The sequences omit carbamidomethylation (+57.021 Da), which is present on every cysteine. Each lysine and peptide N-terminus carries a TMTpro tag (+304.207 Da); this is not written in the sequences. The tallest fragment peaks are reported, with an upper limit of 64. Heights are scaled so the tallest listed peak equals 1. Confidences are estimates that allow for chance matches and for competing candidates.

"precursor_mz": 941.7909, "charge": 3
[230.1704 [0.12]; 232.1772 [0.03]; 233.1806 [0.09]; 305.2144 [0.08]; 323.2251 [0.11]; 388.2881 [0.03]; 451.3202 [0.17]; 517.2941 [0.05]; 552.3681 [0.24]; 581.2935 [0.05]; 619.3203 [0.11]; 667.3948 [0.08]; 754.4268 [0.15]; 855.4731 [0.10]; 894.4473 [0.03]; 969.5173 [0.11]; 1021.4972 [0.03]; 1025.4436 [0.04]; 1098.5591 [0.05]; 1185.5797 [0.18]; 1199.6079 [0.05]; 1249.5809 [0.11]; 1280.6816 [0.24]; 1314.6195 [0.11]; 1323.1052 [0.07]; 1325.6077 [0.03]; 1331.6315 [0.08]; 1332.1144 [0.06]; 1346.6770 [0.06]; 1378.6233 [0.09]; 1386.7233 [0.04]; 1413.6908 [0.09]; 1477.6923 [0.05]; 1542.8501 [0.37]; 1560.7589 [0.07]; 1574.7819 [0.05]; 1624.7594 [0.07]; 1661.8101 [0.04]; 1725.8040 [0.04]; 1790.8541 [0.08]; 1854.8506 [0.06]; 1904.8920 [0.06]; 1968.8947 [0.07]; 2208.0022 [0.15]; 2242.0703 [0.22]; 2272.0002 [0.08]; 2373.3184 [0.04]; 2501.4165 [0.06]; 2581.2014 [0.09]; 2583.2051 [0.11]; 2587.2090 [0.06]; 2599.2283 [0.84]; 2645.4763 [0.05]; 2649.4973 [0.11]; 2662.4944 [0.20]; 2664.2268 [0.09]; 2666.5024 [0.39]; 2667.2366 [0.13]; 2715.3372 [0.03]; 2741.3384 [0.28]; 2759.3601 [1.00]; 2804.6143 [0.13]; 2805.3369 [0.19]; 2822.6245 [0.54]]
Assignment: M[Oxidation]EPGRNEDEVFTENTSDTK (prob. 0.99)
PTMs: oxidation on M1
Molecular formula: C105[13C]14H189N27[15N]4O45S
Calculated monoisotopic mass: 2822.3526 Da
Precursor error: -0.6 ppm
Intensity explained: 30%
Backbone bonds with an ion: 12 of 18
Protein's organism: Python bivittatus
Ion assignments:
305.2144	cleaved tag
451.3202	y1
517.2941	b2-CH4SO
552.3681	y2
581.2935	b2
667.3948	y3
754.4268	y4
855.4731	y5
969.5173	y6
1098.5591	y7
1185.5797	b8-CH4SO
1199.6079	y8
1249.5809	b8
1314.6195	b9-CH4SO
1346.6770	y9
1378.6233	b9
1413.6908	b10-CH4SO
1477.6923	b10
1560.7589	b11-CH4SO
1574.7819	y11
1624.7594	b11
1661.8101	b12-CH4SO
1725.8040	b12
1790.8541	b13-CH4SO
1854.8506	b13
1904.8920	b14-CH4SO
1968.8947	b14
2208.0022	b17-CH4SO
2272.0002	b17

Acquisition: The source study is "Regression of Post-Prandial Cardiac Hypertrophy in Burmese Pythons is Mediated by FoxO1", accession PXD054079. Biological source: Python bivittatus. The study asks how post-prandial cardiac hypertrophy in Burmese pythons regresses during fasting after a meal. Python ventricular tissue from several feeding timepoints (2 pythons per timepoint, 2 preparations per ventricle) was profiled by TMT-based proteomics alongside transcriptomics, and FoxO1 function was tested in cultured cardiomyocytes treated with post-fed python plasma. The sample: material: heart ventricle tissue; mixed: pooled feeding timepoints (TMT multiplex). Digested with trypsin. Tandem mass spectra were obtained on Q Exactive HF-X. The software merged each recognised isotope cluster into one peak at charge 1.